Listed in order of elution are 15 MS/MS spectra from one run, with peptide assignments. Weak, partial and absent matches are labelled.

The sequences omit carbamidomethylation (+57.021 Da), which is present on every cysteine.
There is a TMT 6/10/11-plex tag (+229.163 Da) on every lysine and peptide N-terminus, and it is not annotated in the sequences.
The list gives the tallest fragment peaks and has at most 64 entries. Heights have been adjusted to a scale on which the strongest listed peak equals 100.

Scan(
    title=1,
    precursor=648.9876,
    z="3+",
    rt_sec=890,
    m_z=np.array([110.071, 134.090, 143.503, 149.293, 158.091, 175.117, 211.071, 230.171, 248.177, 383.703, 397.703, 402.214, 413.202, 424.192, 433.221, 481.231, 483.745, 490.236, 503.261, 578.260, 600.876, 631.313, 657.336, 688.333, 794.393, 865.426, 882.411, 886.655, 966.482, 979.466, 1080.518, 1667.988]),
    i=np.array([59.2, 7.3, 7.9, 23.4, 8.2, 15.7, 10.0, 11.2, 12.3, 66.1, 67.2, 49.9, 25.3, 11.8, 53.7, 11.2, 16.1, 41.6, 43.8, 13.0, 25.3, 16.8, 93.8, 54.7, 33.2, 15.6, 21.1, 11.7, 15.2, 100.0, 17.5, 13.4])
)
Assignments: no ion series assigned
Possible sequences: unidentified

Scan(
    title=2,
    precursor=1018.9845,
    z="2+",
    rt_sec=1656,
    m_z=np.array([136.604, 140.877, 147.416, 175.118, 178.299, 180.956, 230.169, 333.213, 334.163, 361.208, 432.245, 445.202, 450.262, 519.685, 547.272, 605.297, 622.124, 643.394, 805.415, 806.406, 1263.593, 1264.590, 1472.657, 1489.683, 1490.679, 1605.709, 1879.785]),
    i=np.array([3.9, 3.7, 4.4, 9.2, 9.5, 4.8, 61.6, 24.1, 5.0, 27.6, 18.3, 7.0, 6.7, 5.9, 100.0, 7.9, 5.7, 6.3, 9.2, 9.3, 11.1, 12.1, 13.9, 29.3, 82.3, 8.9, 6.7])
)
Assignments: y1 +R at 175.118, y6 at 605.297, y8 +TV at 805.415, y12 at 1263.593, y14 +PE at 1489.683, b1 +M at 361.208, b2 +A at 432.245, b3 +D at 547.272, y14-NH3 at 1472.657, a1 at 333.213, tag ion at 230.169, y12 iso1 at 1264.590, y14 iso1 at 1490.679
Possible sequences:
  MADPESNQETVNSSAAR via the M+1 peak 0.90
Share of listed intensity explained: 82%
Source protein: E3 ubiquitin-protein ligase TRIP12 (Trip12, G5E870)
Location: 356-372
Protein's organism: Mus musculus

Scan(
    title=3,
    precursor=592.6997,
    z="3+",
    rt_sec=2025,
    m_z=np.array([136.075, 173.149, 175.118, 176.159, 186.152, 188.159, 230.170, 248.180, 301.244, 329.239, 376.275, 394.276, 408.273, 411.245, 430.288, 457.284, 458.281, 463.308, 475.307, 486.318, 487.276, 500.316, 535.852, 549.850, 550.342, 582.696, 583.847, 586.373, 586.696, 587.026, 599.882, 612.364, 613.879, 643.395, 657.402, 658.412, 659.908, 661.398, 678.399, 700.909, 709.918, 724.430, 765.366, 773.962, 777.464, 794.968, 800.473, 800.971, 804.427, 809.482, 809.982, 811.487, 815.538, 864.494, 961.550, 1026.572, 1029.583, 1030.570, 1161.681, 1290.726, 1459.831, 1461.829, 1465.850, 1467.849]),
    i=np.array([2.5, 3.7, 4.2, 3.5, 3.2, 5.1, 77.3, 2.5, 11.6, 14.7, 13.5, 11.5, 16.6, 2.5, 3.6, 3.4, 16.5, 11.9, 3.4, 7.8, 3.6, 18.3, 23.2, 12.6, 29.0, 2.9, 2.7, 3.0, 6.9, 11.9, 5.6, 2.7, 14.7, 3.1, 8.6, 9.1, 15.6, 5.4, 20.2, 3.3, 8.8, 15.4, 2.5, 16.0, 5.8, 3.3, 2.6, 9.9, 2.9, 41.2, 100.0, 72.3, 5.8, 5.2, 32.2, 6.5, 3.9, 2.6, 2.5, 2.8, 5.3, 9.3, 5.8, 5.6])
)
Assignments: y1 +K at 376.275, y2 +S at 463.308, y3 +S at 550.342, y4 +Q at 678.399, y5 +V at 777.464, y6 +S at 864.494, y7 +P at 961.550, y8(2+) +K at 659.908, y9(2+) +E at 724.430, b1 +V at 329.239, b2 +E at 458.281, b3 +K at 815.538, b3(2+) at 408.273, b5(2+) +PS at 500.316, b6(2+) +V at 549.850, b7(2+) +Q at 613.879, b9(2+) +SS at 700.909, a1 at 301.244, a2 at 430.288, precursor-H2O(3+) at 586.696, precursor-NH3(3+) at 587.026, tag ion at 230.170
Possible sequences:
  VEKPSVQSSK 0.99
Share of listed intensity explained: 46%

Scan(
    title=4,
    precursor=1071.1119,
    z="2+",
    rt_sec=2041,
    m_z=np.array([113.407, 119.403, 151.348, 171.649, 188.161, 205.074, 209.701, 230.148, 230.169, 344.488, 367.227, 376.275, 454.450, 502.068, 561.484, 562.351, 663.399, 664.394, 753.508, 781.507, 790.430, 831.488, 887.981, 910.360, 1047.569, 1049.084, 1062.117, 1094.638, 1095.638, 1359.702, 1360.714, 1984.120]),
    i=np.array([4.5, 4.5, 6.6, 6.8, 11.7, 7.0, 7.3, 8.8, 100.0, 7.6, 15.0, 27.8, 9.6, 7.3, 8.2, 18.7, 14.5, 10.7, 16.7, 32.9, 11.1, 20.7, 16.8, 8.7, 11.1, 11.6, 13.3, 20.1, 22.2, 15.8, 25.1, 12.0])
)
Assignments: y1 +K at 376.275, y2 +W at 562.351, y3 +T at 663.399, y5 +PA at 831.488, y10 at 1359.702, b1 +H at 367.227, b3 +GK at 781.507, b6 +PTD at 1094.638, a3 at 753.508, tag ion at 230.169, b6 iso1 at 1095.638, y10 iso1 at 1360.714
Possible sequences:
  HGKPTDNTPATWK via the M+1 peak 0.99
Share of listed intensity explained: 64%
Source protein: H/ACA ribonucleoprotein complex subunit DKC1 (Dkc1, Q9ESX5)
Location: 401-413
Protein's organism: Mus musculus

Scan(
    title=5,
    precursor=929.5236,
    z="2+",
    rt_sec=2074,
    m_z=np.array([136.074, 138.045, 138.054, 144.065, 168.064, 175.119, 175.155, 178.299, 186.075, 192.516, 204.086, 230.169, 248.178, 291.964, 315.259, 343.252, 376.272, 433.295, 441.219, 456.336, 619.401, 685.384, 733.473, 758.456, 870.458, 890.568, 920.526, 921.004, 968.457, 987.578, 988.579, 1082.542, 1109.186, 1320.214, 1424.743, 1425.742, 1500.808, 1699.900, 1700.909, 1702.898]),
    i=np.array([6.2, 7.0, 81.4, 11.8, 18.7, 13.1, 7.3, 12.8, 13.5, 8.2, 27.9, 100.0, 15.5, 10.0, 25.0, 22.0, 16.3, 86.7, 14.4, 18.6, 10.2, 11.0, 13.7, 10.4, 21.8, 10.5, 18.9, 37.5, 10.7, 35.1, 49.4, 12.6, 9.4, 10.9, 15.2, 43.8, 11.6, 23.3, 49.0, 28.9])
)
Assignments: y1 +K at 376.272, y2 +G at 433.295, y4 +HD at 685.384, y6 +GQ at 870.458, y8 +PD at 1082.542, b1 +I at 343.252, b2 +L at 456.336, b3 +Y at 619.401, b6 +RPD at 987.578, b10 at 1424.743, y7-NH3 at 968.457, a1 at 315.259, immonium Y at 136.074, tag ion at 230.169, b6 iso1 at 988.579, b10 iso1 at 1425.742
Possible sequences:
  ILYRPDGQHDGK via the M+1 peak 0.99
Share of listed intensity explained: 51%
Source protein: Contactin-1 (Cntn1, P12960)
Location: 944-955
Protein's organism: Mus musculus

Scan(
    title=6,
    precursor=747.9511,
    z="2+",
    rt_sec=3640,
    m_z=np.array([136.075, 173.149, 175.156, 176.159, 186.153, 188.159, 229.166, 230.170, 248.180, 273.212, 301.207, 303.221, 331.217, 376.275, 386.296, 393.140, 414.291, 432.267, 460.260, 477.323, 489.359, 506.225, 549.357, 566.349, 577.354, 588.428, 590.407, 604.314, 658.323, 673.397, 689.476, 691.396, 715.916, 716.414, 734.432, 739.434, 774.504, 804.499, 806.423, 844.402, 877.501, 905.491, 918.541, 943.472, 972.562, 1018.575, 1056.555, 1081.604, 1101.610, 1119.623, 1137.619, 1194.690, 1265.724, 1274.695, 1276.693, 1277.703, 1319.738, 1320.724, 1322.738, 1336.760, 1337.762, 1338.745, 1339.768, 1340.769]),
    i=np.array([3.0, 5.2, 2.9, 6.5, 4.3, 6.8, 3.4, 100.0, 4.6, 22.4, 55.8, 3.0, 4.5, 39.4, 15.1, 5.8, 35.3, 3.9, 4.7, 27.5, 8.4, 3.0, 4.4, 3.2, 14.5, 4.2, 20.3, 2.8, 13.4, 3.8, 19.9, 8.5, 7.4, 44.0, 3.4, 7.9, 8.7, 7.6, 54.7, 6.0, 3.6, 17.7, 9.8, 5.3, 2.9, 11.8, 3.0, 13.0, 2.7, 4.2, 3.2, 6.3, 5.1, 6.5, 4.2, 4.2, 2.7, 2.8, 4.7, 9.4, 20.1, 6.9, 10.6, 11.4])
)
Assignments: y1 +K at 376.275, y2 +T at 477.323, y3 +L at 590.407, y4 +V at 689.476, y5 +D at 804.499, y6 +N at 918.541, y7 +Y at 1081.604, y8 +I at 1194.690, b1 +A at 301.207, b2 +I at 414.291, b3 +Y at 577.354, b4 +N at 691.396, b5 +D at 806.423, b6 +V at 905.491, b7 +L at 1018.575, b8 +T at 1119.623, b8-H2O at 1101.610, a1 at 273.212, a2 at 386.296, a3 at 549.357, a6 at 877.501, precursor-NH3(2+) at 739.434, internal YND at 393.140, internal IYND at 506.225, immonium Y at 136.075, tag ion at 230.170
Possible sequences:
  AIYNDVLTK 0.99
Share of listed intensity explained: 67%

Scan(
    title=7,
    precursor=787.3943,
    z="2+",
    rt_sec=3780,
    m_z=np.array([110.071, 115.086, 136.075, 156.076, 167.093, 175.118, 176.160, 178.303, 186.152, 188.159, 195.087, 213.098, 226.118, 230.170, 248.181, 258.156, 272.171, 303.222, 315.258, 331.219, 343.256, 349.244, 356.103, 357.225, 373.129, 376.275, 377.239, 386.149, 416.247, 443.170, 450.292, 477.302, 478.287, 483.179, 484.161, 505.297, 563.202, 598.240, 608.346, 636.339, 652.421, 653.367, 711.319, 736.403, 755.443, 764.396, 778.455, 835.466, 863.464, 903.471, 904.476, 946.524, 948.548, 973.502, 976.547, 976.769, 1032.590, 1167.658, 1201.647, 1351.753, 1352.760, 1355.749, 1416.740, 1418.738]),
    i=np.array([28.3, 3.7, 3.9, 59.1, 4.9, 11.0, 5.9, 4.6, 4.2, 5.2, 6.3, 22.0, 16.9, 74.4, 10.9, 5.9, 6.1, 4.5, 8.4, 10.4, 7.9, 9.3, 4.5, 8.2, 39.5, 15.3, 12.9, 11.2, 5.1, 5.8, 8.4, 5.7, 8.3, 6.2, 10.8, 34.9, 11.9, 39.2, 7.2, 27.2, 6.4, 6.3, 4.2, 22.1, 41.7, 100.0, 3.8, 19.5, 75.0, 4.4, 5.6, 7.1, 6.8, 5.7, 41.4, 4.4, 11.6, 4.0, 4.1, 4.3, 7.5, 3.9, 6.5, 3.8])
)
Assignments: y1 +H at 156.076, y2 +G at 213.098, y3 +C at 373.129, y5 +PQ at 598.240, y6 +L at 711.319, b1 +F at 377.239, b2 +Q at 505.297, b3 +M at 636.339, b4 +Q at 764.396, b5 +V at 863.464, b6 +L at 976.547, b8 +PQ at 1201.647, y2-H2O at 195.087, y4-H2O at 483.179, y4-NH3 at 484.161, a1 at 349.244, a2 at 477.302, a3 at 608.346, a4 at 736.403, a5 at 835.466, a6 at 948.548, internal PQ at 226.118, internal PQC at 386.149, internal PQCG at 443.170, immonium H at 110.071, tag ion at 230.170
Possible sequences:
  FQMQVLPQCGH 0.99
Share of listed intensity explained: 71%

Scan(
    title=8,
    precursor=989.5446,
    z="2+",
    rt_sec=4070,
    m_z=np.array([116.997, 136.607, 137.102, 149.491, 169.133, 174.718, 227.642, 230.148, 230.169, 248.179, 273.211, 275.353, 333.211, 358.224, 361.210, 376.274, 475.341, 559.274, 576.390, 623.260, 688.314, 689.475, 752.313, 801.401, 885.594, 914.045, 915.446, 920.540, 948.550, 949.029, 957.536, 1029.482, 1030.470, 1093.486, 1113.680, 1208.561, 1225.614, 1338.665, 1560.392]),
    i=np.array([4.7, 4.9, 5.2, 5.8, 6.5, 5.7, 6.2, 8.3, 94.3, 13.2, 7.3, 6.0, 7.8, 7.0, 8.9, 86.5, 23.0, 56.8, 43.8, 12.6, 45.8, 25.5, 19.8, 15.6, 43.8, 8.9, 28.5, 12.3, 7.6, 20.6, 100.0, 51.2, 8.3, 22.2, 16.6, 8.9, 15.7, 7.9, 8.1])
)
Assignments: y1 +K at 376.274, y2 +V at 475.341, y3 +T at 576.390, y4 +L at 689.475, y6 +PV at 885.594, y8 +NN at 1113.680, b1 +M at 361.210, b4 +M[+15.9949]DE at 752.313, b7 +INN at 1093.486, b3-CH4SO at 559.274, b4-CH4SO at 688.314, b5-CH4SO at 801.401, b6-CH4SO at 915.446, b7-CH4SO at 1029.482, a1 at 333.211, precursor-CH4SO(2+) at 957.536, tag ion at 230.169
Possible sequences:
  MM[+15.9949]DEINNPVLTVK 0.80
  M[+15.9949]MDEINNPVLTVK 0.15
Positional isomers that this scan does not fully resolve.

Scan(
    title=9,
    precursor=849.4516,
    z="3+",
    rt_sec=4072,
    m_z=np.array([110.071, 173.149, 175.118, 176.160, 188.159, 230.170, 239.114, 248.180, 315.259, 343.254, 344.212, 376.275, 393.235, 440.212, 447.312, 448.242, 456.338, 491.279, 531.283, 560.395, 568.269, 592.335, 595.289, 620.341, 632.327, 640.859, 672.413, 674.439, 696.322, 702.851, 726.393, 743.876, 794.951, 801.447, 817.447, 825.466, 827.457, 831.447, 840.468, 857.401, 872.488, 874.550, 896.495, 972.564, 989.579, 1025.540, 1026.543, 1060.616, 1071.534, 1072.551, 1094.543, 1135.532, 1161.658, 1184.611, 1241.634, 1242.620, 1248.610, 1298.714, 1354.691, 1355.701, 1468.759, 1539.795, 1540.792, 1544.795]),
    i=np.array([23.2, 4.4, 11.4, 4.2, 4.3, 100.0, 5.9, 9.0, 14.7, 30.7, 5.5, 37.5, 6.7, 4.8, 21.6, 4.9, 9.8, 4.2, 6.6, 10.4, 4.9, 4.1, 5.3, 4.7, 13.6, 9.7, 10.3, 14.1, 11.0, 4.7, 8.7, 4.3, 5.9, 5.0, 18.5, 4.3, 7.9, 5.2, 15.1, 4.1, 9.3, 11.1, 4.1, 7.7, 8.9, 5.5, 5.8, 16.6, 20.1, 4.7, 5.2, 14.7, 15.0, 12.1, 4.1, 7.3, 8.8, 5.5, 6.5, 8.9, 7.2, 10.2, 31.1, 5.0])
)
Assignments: y1 +K at 376.275, y2 +A at 447.312, y3 +L at 560.395, y4 +N at 674.439, y6 +SL at 874.550, y7 +D at 989.579, y8 +A at 1060.616, y9 +T at 1161.658, y10 +H at 1298.714, b2 +SM at 448.242, b4 +M[+15.9949]T at 696.322, b8 at 1135.532, b9 +L at 1248.610, y7-NH3 at 972.564, y10-H2O(2+) at 640.859, b4-CH4SO at 632.327, b8-CH4SO at 1071.534, b9-CH4SO at 1184.611, internal PIND at 440.212, immonium H at 110.071, tag ion at 230.170
Possible sequences:
  SMM[+15.9949]TPINDLHTADSLNLAK 0.95
  SM[+15.9949]MTPINDLHTADSLNLAK 0.05
Positional isomers that this scan does not fully resolve.
Share of listed intensity explained: 52%

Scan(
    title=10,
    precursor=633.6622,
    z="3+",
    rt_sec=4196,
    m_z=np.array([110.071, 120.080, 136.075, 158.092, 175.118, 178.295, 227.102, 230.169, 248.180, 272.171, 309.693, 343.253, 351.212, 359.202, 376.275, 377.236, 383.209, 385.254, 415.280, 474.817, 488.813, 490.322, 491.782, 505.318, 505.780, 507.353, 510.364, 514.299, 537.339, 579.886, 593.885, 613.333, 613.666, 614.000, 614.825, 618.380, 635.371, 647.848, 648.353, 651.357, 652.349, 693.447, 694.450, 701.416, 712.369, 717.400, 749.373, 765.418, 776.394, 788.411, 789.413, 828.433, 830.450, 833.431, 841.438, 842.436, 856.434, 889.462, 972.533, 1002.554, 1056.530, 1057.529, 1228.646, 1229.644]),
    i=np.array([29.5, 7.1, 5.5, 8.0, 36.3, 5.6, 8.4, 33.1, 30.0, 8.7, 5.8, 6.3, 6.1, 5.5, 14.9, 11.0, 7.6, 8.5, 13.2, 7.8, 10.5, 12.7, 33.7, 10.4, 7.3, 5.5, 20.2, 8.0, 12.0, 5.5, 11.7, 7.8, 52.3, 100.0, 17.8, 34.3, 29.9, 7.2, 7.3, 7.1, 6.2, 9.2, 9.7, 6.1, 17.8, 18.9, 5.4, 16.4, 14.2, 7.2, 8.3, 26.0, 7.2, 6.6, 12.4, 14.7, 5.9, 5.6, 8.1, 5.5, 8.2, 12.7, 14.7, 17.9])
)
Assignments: y1 +R at 175.118, y6 at 701.416, y6(2+) at 351.212, y7 +E at 830.450, b1 +F at 377.236, b2 +I at 490.322, b3 +Q at 618.380, y1-NH3 at 158.092, y5-NH3 at 613.333, immonium F at 120.080, tag ion at 230.169
Possible sequences:
  FIQSEM[+15.9949]SEAVERAR via the M+1 peak 0.65
  none of these 0.35

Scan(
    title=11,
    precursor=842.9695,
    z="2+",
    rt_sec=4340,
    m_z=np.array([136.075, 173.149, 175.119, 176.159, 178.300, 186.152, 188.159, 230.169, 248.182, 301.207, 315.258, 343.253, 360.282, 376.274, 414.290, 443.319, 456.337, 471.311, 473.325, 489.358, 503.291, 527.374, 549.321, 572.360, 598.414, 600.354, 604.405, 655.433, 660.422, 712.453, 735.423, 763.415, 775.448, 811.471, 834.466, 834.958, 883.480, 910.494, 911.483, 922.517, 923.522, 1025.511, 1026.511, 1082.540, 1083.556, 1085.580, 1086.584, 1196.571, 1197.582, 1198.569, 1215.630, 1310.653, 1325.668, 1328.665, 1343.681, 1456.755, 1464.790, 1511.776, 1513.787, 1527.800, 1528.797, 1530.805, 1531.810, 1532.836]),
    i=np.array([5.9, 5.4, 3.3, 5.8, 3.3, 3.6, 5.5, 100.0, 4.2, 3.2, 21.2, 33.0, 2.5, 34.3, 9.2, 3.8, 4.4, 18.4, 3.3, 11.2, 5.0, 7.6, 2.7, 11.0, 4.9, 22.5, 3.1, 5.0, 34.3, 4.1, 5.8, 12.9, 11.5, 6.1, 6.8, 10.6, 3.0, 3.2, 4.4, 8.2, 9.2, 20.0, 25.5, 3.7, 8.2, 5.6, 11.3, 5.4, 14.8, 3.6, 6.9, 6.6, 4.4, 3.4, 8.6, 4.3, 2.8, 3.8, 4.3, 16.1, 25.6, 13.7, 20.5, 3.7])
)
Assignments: y1 +K at 376.274, y2 +L at 489.358, y4 +GN at 660.422, y5 +D at 775.448, y6 +F at 922.517, y7 +Y at 1085.580, b1 +L at 343.253, b2 +Q at 471.311, b3 +E at 600.354, b4 +Y at 763.415, b6 +FD at 1025.511, b7 +G at 1082.540, b8 +N at 1196.571, a1 at 315.258, a2 at 443.319, a3 at 572.360, a4 at 735.423, immonium Y at 136.075, tag ion at 230.169, y6 iso1 at 923.522, b6 iso1 at 1026.511
Possible sequences:
  LQEYFDGNLK 0.99
Share of listed intensity explained: 59%
Source protein: Protein disulfide-isomerase A3 (Pdia3, P27773)
Location: 353-362
Protein's organism: Mus musculus

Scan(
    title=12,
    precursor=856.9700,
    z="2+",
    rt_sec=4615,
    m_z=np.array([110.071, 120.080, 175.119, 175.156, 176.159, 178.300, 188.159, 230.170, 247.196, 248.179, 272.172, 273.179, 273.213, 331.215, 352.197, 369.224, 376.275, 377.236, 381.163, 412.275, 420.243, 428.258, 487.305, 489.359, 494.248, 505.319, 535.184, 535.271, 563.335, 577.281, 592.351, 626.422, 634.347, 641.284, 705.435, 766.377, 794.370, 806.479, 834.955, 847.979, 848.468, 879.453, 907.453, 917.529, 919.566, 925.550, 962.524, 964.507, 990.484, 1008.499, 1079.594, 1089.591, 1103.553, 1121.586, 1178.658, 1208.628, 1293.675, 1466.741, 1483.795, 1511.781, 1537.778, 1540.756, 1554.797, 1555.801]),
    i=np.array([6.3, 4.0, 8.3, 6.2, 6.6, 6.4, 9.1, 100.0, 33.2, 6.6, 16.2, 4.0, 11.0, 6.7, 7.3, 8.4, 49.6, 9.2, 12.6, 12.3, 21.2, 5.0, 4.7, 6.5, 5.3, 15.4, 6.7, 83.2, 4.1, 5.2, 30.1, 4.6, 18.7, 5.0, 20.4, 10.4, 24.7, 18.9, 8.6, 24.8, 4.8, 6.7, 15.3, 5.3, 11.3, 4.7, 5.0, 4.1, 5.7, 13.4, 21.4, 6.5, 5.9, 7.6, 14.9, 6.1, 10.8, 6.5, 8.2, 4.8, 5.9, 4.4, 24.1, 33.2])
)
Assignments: y1 +K at 376.275, y2 +E at 505.319, y3 +S at 592.351, y4 +L at 705.435, y5 +T at 806.479, y6 +L at 919.566, y7 +C at 1079.594, y8 +V at 1178.658, b1 +W[+3.9949] at 420.243, b2 +D at 535.271, b3 +V at 634.347, b4 +C at 794.370, b5 +L at 907.453, b6 +T at 1008.499, b7 +L at 1121.586, b8 +S at 1208.628, y2-H2O at 487.305, b6-H2O at 990.484, a4 at 766.377, a5 at 879.453, tag ion at 230.170
Possible sequences:
  W[+3.9949]DVCLTLSEK 0.90
Share of listed intensity explained: 57%

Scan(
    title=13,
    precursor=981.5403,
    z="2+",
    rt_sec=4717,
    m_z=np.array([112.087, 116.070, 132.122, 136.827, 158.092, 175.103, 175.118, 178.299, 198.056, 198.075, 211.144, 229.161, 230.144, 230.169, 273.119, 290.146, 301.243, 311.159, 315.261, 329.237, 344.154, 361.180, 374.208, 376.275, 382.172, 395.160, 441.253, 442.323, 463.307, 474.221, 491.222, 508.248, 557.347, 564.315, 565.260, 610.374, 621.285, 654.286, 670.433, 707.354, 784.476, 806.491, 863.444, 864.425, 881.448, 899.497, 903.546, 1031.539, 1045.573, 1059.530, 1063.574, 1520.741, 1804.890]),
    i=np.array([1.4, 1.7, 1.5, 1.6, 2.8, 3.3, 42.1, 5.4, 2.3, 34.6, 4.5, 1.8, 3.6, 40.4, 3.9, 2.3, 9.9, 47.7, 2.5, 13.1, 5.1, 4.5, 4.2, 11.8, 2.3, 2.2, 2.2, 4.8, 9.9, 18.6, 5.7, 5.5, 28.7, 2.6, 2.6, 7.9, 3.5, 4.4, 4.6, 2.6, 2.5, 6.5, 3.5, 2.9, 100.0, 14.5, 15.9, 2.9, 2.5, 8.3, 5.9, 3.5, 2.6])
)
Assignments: y1 +K at 376.275, y2 +S at 463.307, y3 +F at 610.374, y5 +PV at 806.491, y6 +P at 903.546, y7 +C at 1063.574, y11 at 1520.741, b1 +V at 329.237, b2 +I at 442.323, b3 +D at 557.347, b4 +I at 670.433, b5 +N at 784.476, b6 +D at 899.497, b7 +C at 1059.530, y7-H2O at 1045.573, a1 at 301.243, a7 at 1031.539, tag ion at 230.169
Possible sequences:
  VIDINDCPPVFSK 0.99
Share of listed intensity explained: 36%
Source protein: FAT atypical cadherin 1 (Fat1, A0A1L1SQU7)
Location: 1894-1906
Protein's organism: Mus musculus

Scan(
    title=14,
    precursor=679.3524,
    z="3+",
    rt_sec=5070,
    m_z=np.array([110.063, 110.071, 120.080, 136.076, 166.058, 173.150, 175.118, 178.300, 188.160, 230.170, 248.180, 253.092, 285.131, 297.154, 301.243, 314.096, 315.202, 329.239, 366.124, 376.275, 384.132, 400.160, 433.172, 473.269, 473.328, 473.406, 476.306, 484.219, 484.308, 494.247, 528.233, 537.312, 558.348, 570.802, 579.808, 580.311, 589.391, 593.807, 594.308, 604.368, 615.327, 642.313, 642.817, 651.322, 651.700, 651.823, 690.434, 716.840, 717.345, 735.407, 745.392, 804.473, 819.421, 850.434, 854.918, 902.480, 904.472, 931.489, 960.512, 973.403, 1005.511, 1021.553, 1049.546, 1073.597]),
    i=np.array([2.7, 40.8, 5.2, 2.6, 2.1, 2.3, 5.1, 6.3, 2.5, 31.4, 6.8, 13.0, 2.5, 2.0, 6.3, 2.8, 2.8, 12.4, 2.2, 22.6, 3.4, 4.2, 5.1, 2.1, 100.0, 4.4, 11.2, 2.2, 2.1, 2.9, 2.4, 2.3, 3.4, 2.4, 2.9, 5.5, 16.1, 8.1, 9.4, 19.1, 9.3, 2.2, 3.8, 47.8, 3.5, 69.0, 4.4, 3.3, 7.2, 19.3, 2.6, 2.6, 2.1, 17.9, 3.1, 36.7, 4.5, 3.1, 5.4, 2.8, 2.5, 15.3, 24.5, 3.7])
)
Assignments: y1 +K at 376.275, y2 +P at 473.328, y3 +M at 604.368, y4 +M at 735.407, y5 +D at 850.434, y6(2+) +H at 494.247, b1 +V at 329.239, b2 +F at 476.306, b3 +I at 589.391, b4 +T at 690.434, b6 +D[-18.0106]D at 902.480, b7 +F at 1049.546, b8(2+) +H at 593.807, b9(2+) +D at 651.322, b10(2+) +M at 716.840, b9-H2O(2+) at 642.313, a1 at 301.243, a7 at 1021.553, internal HD at 253.092, internal TD[-18.0106]D at 314.096, internal HDM at 384.132, internal DFH at 400.160, immonium H at 110.071, immonium F at 120.080, tag ion at 230.170, b8(2+) iso1 at 594.308, b9(2+) iso1 at 651.823
Possible sequences:
  VFITD[-18.0106]DFHDMMPK 0.45
  VFITDD[-18.0106]FHDMMPK 0.45
Positional isomers that this scan does not fully resolve.

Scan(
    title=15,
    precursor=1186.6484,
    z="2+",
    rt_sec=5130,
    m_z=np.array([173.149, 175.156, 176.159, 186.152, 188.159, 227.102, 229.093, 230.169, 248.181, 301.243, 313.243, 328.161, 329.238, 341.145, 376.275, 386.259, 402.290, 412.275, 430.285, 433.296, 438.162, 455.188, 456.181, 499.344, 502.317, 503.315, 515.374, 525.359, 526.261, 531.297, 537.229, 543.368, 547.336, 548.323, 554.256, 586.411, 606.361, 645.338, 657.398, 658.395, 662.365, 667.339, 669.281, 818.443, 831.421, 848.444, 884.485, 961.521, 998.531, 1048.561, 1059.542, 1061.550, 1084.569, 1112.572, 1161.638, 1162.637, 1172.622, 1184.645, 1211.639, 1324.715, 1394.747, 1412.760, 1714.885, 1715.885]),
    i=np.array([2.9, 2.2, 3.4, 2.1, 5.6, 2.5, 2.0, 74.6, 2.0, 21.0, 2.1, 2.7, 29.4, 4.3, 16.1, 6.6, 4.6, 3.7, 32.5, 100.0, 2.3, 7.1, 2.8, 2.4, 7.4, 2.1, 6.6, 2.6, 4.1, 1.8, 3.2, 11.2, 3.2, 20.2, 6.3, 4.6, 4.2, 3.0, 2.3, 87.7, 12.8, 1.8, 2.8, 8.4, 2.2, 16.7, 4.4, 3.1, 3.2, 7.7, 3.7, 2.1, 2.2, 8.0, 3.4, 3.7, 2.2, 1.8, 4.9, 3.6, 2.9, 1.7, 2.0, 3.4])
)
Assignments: y1 +K at 376.275, y2 +G at 433.296, y3 +N[+0.9840] at 548.323, y4 +N at 662.365, y5 +W at 848.444, y6 +I at 961.521, y7 +S at 1048.561, y8 +I at 1161.638, y13 at 1714.885, b1 +V at 329.238, b2 +T at 430.285, b3 +I at 543.368, b4 +D at 658.395, b6 +PE at 884.485, b7 +N at 998.531, b8 +N at 1112.572, b9 +V at 1211.639, b10 +I at 1324.715, y3-NH3 at 531.297, y4-NH3 at 645.338, y5-NH3 at 831.421, b2-H2O at 412.275, b3-H2O at 525.359, a1 at 301.243, a2 at 402.290, a3 at 515.374, internal PE at 227.102, internal NN at 229.093, internal NNV at 328.161, internal PEN at 341.145, internal PENN at 455.188, internal PENNV at 554.256, internal PENNVI at 667.339, tag ion at 230.169, y8 iso1 at 1162.637, y13 iso1 at 1715.885
Possible sequences:
  VTIDPENNVISIWNN[+0.9840]GK 0.99
Share of listed intensity explained: 85%
Source protein: DNA topoisomerase 2-alpha (Top2a, Q01320)
Location: 106-122
Protein's organism: Mus musculus

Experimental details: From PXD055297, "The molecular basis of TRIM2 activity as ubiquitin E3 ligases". The study covers Homo sapiens and Mus musculus. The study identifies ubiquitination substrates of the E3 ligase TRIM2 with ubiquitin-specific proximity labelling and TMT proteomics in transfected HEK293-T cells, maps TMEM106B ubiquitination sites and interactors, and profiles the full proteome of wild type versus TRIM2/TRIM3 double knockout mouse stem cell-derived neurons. Recorded for this sample: method: TMT isobaric labelling, high pH reversed-phase fractionation, nanoLC-MS/MS DDA; fraction: fraction 3. Digestion protease: trypsin. Fragmentation was done with HCD.